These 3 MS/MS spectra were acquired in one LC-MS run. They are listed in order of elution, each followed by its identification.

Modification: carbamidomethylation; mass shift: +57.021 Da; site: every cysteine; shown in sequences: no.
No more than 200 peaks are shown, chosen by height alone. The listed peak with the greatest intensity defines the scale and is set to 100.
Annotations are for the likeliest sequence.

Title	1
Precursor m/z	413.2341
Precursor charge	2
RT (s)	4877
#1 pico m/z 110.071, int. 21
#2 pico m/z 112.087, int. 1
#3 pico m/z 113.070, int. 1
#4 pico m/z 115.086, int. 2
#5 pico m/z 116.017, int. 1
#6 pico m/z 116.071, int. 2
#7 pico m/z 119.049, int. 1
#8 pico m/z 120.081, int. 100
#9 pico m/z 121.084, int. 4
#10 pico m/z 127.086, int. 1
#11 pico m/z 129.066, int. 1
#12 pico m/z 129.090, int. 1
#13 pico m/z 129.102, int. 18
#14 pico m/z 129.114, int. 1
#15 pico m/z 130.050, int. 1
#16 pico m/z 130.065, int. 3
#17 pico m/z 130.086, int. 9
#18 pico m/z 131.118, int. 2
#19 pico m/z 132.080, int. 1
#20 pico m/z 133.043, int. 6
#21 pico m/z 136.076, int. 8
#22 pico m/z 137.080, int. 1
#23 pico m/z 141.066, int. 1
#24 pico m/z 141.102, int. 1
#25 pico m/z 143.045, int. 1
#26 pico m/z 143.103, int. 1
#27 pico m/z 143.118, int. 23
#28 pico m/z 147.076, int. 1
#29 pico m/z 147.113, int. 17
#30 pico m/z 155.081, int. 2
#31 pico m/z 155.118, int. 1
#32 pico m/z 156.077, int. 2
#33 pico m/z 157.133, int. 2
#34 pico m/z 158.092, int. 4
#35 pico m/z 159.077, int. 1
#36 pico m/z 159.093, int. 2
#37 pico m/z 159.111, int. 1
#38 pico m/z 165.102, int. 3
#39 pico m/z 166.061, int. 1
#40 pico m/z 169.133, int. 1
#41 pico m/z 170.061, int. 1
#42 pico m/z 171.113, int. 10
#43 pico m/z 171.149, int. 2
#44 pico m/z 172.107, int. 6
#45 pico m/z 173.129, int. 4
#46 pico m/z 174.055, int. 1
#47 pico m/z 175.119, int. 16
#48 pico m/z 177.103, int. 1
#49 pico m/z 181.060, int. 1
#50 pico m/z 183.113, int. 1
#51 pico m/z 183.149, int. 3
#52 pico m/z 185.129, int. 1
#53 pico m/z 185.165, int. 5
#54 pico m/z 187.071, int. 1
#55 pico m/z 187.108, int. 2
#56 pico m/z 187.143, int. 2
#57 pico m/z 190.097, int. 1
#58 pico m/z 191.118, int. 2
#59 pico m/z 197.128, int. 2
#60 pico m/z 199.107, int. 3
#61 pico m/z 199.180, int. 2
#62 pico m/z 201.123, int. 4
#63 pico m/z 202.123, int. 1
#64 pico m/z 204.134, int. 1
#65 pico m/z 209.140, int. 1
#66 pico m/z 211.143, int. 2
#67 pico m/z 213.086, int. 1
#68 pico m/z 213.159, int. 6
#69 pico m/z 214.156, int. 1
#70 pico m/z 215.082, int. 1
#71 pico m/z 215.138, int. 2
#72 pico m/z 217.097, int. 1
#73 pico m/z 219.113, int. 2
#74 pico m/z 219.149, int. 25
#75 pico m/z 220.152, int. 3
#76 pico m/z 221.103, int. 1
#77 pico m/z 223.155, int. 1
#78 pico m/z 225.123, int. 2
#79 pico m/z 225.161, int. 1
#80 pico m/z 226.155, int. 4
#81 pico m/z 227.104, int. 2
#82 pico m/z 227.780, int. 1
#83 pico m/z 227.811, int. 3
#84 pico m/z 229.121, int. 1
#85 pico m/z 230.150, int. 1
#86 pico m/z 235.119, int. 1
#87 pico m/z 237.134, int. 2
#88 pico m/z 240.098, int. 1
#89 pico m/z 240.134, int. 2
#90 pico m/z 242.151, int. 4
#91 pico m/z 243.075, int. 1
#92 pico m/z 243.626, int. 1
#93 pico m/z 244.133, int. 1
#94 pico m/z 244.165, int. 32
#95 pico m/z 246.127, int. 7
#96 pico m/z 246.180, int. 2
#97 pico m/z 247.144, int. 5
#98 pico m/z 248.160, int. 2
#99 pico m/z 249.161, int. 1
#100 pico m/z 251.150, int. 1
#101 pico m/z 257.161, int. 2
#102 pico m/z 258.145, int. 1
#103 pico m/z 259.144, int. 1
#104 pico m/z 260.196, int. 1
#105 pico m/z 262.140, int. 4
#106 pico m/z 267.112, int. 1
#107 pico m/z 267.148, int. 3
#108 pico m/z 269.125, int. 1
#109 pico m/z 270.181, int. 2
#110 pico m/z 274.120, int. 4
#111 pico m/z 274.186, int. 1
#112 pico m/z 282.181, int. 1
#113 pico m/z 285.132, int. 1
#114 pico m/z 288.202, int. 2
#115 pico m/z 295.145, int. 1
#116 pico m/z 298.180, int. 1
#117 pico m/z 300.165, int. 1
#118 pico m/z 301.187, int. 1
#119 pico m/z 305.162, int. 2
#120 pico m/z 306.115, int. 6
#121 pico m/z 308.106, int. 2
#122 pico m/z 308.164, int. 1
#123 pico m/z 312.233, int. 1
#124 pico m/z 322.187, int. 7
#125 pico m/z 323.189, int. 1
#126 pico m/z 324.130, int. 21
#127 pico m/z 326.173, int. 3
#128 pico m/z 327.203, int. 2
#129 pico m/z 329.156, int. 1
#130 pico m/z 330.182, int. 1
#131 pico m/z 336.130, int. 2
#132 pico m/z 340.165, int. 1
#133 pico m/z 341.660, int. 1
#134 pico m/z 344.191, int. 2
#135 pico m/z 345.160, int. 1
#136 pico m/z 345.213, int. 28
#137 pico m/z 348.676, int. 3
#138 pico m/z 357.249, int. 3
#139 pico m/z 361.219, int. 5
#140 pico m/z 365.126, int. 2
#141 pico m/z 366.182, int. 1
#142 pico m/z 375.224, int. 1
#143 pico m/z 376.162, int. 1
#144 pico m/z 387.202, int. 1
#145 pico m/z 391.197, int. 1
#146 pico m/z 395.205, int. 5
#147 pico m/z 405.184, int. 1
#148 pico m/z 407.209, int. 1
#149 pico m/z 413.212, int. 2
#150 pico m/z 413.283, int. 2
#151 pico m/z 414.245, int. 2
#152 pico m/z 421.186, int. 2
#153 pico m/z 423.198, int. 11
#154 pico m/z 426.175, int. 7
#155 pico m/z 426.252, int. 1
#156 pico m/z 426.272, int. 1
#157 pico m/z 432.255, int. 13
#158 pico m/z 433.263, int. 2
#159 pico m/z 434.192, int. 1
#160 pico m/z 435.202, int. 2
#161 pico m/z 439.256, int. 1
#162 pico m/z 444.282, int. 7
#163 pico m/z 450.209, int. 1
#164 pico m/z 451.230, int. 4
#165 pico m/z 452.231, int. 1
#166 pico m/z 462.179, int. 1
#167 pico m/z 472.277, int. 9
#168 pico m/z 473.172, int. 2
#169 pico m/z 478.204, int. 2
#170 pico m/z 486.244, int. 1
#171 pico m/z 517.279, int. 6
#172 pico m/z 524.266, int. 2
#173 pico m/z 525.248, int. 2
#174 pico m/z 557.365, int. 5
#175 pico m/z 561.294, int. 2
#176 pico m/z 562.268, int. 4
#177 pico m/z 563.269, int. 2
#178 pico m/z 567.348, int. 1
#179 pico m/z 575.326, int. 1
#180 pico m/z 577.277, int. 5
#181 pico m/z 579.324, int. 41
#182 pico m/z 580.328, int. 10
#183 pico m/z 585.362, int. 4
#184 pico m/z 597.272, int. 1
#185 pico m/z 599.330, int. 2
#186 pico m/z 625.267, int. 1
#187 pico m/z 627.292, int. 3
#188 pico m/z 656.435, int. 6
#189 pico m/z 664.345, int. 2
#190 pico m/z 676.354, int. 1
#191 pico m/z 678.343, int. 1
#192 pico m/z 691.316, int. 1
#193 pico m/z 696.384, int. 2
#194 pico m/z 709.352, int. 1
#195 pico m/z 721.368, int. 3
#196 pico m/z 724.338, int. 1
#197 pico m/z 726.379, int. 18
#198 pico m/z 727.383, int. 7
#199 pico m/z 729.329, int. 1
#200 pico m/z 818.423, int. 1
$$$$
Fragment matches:
175.12 y1
274.19 y2
361.22 y3
432.26 y4
579.32 y5
247.14 b2
158.09 y1-NH3
257.16 y2-NH3
344.19 y3-NH3
414.25 y4-H2O
219.15 a2
240.13 int(ASV-H2O)
258.15 int(ASV)
366.18 int(FFA)
112.09 imm(R-NH3)
120.08 imm(F)
129.11 imm(R)
121.08 imm(F) iso1
220.15 a2 iso1
580.33 y5 iso1
Suggested sequence: VFFASVR (0.98)
Precursor error: -1.0 ppm
Bonds covered: 5 of 6
Residues whose order the peaks leave open: V1-F2
Probably co-isolated: GEHVPGFCLPK, 3+, precursor 414.21. Ions: y1 147.11, b2 187.07, y2 244.17, b3 324.13, y3 357.25, b4 423.20, y4 517.28, y5 664.35, y6 721.37, b7 724.34, y7 818.42

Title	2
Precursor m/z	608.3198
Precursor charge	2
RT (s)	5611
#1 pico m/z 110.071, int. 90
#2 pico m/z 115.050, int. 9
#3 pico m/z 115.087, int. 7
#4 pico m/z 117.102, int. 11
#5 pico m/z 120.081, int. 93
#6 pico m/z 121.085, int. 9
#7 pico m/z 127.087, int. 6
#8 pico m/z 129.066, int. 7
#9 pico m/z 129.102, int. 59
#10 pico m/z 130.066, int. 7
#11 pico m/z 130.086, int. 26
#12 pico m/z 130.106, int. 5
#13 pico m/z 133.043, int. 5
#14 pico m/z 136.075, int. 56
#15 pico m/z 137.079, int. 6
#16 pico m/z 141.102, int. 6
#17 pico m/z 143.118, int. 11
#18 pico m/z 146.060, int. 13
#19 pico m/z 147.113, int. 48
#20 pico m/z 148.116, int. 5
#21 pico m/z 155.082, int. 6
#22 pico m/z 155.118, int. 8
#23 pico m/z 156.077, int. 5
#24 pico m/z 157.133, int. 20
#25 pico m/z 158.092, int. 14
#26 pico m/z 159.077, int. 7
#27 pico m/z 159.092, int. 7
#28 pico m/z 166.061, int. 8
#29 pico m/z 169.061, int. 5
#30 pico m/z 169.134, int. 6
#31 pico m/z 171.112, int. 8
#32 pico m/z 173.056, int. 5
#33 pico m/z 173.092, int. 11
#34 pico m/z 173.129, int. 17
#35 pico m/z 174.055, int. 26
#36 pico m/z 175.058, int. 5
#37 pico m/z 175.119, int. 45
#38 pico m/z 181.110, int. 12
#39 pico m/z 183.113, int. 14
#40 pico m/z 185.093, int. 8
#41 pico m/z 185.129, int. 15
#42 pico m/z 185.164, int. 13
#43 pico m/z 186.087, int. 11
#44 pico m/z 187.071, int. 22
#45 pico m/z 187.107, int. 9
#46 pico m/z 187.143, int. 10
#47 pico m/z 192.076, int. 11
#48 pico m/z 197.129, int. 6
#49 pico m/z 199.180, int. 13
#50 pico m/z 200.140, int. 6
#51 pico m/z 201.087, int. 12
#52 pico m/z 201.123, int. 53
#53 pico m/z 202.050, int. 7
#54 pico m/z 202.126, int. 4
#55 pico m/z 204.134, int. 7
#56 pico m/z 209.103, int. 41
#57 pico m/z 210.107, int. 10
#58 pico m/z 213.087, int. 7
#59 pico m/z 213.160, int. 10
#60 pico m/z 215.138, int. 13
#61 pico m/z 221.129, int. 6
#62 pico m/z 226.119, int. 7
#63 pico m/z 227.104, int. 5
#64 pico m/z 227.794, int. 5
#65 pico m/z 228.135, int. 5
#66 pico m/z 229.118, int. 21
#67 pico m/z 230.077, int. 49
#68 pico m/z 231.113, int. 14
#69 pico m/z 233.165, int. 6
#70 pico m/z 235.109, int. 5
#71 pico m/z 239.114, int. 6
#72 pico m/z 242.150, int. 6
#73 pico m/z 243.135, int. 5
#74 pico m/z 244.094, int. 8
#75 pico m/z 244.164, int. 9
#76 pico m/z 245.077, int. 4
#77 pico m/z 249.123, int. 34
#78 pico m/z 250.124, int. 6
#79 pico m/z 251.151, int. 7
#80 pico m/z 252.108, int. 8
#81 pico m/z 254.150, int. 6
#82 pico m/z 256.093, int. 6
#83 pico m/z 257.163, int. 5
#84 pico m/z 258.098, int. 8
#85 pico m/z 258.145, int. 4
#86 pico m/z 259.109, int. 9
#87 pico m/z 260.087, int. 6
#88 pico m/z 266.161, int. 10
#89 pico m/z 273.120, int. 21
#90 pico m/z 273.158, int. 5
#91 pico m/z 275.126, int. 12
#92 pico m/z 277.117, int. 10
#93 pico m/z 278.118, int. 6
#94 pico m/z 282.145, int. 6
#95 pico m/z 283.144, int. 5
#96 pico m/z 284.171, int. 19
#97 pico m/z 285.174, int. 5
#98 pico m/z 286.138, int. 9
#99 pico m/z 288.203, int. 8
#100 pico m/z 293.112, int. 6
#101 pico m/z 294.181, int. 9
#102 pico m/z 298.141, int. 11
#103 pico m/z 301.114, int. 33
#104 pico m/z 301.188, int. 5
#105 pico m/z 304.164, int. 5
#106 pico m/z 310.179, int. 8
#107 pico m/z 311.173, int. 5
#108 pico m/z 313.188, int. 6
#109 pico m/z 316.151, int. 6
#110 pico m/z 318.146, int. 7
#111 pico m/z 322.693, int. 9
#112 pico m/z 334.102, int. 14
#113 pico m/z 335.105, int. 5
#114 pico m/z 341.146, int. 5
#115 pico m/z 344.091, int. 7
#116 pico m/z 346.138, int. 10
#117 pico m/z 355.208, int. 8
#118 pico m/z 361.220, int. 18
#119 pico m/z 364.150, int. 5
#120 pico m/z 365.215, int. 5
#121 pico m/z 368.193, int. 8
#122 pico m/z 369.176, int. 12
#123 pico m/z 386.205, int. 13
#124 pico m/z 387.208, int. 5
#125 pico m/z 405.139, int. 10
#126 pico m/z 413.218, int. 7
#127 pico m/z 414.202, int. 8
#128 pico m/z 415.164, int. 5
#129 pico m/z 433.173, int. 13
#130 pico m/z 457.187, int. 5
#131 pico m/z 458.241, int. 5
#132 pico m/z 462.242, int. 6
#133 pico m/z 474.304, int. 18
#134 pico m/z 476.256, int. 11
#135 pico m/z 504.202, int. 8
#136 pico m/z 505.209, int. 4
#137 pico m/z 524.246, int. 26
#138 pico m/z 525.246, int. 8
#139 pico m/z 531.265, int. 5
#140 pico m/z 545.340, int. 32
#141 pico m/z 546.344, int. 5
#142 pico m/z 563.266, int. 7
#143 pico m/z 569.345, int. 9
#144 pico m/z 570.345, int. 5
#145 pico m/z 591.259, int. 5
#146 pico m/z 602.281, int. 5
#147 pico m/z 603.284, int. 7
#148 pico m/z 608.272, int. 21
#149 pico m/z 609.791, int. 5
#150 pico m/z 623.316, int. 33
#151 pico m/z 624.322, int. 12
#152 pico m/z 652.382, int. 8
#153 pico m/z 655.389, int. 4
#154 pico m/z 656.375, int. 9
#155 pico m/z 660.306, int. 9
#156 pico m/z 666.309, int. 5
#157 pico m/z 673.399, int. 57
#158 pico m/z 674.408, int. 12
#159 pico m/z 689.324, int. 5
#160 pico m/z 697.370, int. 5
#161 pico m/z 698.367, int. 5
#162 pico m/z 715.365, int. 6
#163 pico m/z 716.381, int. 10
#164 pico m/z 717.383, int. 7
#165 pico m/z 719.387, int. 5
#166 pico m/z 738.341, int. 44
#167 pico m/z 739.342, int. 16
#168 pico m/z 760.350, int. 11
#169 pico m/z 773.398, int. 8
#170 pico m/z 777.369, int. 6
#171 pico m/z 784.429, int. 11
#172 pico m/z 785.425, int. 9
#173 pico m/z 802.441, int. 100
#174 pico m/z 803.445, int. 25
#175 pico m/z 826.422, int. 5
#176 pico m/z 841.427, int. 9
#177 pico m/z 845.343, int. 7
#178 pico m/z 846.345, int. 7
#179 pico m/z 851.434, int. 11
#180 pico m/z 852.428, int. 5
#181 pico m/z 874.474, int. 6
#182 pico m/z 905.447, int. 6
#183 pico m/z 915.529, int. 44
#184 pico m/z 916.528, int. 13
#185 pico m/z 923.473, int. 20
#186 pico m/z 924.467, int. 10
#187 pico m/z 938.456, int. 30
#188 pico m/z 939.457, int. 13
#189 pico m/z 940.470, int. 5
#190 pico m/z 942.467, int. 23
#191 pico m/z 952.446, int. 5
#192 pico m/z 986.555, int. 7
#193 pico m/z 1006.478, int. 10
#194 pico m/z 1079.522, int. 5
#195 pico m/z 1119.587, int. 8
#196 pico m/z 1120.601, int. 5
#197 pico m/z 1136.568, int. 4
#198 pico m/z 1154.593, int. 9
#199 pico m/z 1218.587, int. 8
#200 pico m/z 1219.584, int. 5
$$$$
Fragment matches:
175.12 y1
361.22 y3
474.30 y4
545.34 y5
673.40 y6
802.44 y7
915.53 y8
986.56 y9
115.05 b2
230.08 b3
301.11 b4
414.20 b5
158.09 y1-NH3
257.16 y2-NH3
655.39 y6-H2O
656.38 y6-NH3
784.43 y7-H2O
273.12 a4
386.21 a5
244.09 int(GDA)
313.19 int(QAL)
387.21 a5 iso1
546.34 y5 iso1
674.41 y6 iso1
803.45 y7 iso1
916.53 y8 iso1
Suggested sequence: GGDALEQALSVR (0.99)
Precursor error: -0.4 ppm
Bonds covered: 9 of 11
Species: Mus musculus
Residues whose order the peaks leave open: S10-V11

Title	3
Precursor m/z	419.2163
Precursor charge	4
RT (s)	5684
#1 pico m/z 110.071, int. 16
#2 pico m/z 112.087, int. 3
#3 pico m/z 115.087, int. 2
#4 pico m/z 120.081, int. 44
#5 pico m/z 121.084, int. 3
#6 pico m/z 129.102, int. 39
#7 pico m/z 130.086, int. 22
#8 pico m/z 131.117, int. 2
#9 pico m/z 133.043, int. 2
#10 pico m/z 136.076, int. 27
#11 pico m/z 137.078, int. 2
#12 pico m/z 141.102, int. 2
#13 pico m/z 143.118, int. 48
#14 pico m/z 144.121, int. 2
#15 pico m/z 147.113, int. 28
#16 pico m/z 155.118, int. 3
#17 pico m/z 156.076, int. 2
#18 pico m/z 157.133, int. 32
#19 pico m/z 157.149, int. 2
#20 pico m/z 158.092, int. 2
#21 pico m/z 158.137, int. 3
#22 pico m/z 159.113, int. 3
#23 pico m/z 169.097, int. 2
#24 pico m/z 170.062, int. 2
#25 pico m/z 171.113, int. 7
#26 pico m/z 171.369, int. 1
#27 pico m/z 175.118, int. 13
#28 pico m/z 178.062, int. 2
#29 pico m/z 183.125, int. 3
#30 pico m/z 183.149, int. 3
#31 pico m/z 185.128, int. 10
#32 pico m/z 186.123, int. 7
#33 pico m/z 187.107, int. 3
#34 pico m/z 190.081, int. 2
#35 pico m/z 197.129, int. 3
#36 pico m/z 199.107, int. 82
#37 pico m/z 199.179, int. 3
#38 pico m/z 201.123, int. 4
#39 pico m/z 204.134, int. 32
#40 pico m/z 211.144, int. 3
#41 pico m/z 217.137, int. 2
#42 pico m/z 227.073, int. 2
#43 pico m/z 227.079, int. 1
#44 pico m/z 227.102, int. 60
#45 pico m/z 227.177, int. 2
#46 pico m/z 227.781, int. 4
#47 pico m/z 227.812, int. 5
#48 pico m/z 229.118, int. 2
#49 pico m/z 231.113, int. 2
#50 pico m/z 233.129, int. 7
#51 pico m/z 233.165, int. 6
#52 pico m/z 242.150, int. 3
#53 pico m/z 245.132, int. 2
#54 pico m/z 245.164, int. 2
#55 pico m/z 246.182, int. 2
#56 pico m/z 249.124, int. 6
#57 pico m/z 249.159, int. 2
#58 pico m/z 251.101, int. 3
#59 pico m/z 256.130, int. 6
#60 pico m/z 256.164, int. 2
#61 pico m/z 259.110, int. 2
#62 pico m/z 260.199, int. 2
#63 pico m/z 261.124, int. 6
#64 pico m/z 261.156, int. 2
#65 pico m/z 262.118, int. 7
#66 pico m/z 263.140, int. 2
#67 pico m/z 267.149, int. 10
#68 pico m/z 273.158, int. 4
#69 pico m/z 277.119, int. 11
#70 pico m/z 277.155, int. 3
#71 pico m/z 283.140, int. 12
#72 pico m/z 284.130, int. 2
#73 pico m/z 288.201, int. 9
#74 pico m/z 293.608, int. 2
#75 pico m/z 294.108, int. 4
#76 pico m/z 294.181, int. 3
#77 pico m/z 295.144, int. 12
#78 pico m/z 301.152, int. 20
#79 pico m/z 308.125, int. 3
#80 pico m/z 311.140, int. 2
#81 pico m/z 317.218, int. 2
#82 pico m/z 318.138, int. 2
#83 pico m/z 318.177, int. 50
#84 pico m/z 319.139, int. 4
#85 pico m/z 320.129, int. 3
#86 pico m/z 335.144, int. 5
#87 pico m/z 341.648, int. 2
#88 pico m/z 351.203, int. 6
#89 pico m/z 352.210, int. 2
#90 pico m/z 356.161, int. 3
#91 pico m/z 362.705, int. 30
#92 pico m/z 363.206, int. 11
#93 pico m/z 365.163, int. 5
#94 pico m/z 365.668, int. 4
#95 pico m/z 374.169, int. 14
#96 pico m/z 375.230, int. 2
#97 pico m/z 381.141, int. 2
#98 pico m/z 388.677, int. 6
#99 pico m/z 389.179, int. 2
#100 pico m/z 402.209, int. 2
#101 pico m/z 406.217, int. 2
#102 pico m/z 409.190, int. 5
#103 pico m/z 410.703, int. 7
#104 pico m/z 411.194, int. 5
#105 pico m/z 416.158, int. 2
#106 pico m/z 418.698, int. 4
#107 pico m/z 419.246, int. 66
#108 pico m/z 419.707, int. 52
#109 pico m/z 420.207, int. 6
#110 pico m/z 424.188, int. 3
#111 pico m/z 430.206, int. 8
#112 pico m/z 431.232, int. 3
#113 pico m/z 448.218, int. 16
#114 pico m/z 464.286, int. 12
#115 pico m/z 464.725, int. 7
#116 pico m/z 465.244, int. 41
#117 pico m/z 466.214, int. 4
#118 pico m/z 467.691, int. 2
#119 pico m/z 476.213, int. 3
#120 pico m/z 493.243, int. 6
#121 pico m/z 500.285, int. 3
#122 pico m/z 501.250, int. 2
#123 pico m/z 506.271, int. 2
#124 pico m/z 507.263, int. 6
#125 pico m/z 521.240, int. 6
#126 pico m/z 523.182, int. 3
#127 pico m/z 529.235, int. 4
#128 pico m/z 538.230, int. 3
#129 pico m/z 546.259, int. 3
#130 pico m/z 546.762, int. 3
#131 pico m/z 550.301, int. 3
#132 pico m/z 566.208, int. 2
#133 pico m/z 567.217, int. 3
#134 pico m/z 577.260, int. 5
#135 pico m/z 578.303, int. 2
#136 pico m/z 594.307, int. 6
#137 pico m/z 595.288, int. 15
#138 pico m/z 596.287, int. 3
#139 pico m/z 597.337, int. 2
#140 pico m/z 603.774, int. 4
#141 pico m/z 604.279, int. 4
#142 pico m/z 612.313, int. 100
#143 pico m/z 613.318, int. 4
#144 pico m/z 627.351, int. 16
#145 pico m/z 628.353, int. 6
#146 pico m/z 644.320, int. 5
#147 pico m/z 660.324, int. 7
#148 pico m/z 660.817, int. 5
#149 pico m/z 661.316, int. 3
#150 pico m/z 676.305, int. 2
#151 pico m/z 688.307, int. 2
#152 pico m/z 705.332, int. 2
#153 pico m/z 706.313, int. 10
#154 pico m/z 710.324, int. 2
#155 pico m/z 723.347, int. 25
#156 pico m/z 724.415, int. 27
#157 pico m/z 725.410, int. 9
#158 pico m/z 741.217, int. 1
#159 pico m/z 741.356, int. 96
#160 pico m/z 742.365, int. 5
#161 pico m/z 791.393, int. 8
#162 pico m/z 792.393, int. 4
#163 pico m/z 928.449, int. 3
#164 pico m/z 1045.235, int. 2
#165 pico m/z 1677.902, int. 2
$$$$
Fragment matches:
147.11 y1
246.18 y2
406.22 y3
507.26 y4
644.32 y5
791.39 y6
928.45 y7
464.73 y7^2+
546.26 y8^2+
603.77 y9^2+
660.32 y10^2+
171.11 b2
242.15 b3
129.10 y1-H2O
130.09 y1-NH3
245.13 y4-H2O^2+
143.12 a2
110.07 imm(H)
120.08 imm(F)
133.04 imm(C(cam))
136.08 imm(Y)
121.08 imm(F) iso1
137.08 imm(Y) iso1
144.12 a2 iso1
546.76 y8^2+ iso1
604.28 y9^2+ iso1
792.39 y6 iso1
Suggested sequence: GIAILDYHFHTCVK (0.99)
Precursor error: -2.1 ppm
Bonds covered: 12 of 13
Species: Mus musculus
Residues whose order the peaks leave open: G1-I2

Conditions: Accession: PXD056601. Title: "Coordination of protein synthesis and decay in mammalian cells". The sample was sourced from Mus musculus. Peptides were generated by digestion with trypsin. The spectra come from Orbitrap Exploris 480, and fragmentation was by HCD.